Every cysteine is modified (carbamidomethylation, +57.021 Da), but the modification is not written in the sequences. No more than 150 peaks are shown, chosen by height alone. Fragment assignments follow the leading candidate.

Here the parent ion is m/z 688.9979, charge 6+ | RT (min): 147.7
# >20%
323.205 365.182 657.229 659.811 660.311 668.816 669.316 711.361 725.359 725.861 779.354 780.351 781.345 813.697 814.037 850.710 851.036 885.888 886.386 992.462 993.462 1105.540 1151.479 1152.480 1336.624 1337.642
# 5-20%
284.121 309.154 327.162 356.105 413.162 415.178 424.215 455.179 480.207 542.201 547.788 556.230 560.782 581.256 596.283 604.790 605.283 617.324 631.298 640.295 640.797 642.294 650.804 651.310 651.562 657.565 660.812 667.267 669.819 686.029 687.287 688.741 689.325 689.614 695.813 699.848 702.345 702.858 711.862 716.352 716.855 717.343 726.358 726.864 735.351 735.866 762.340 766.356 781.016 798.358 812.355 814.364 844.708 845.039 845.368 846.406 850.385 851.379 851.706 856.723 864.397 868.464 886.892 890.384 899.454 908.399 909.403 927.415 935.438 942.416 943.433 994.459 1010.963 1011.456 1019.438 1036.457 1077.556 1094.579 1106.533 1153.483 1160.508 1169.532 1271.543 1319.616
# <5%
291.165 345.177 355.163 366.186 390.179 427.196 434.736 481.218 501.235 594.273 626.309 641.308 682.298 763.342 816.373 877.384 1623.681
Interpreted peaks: 779.354 y7, 780.351 y7 M+1, 669.316 b13(2+) M+1, 668.816 b13(2+), 659.811 b13-H2O(2+), 725.359 b14(2+), 1336.624 b13, 725.861 b14(2+) M+1, 365.182 y3, 1151.479 y10, 886.386 y15(2+) M+1, 323.205 int. KPP, 660.311 b13-H2O(2+) M+1, 885.888 y15(2+), 814.037 y21(3+) M+1, 813.697 y21(3+), 1152.480 y10 M+1, 327.162 b3-H2O, 726.358 b14(2+) M+2, 716.352 b14-H2O(2+), 716.855 b14-H2O(2+) M+1, 1036.457 y9, 284.121 int. PAD, 669.819 b13(2+) M+2, 908.399 y8, 660.812 b13-H2O(2+) M+2, 1010.963 y17(2+), 424.215 b4-H2O, 1019.438 y9-NH3, 909.403 y8 M+1, 886.892 y15(2+) M+2, 480.207 y4, 604.790 b11(2+), 1153.483 y10 M+2, 942.416 y16(2+), 415.178 int. PTTD, 762.340 y7-NH3, 640.295 y11(2+), 812.355 y14(2+), 1011.456 y17(2+) M+1, 890.384 y8-H2O, 631.298 b12-H2O(2+), 1160.508 y20-H2O(2+), 581.256 y5, 726.864 b14(2+) M+3, 596.283 b11-NH3(2+), 1169.532 y20(2+), 542.201 int. PADEE, 695.813 y12-NH3(2+), 413.162 int. PADE, 640.797 y11(2+) M+1, 1319.616 b13-NH3, 877.384 y15-NH3(2+), 763.342 y7-NH3 M+1, 1623.681 y14, 682.298 y6, 390.179 y7(2+), 345.177 b3, 427.196 y11(3+), 366.186 y3 M+1
Likeliest peptide: ESKPPKPADEEAGIIQTSTEHIFSEQKDQEPTTDMSK
Reliability: almost certain
Modified residues: none; Formula: C175H278N46O67S; Calculated mass: 4127.9481 Da; Precursor error: -1.1 ppm; Bonds covered: 19 of 36; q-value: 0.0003; Neutral mass: 4127.944 Da

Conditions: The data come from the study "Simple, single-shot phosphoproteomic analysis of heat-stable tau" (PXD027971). Species in the dataset: Macaca mulatta and Rattus norvegicus. Recorded for this sample: material: dorsolateral prefrontal cortex; time: 7 years of age; age group: young; extract: heat-stable fraction, TiO2 phosphopeptide enrichment. Proteolysis: trypsin. What were the spectra measured on? Q Exactive.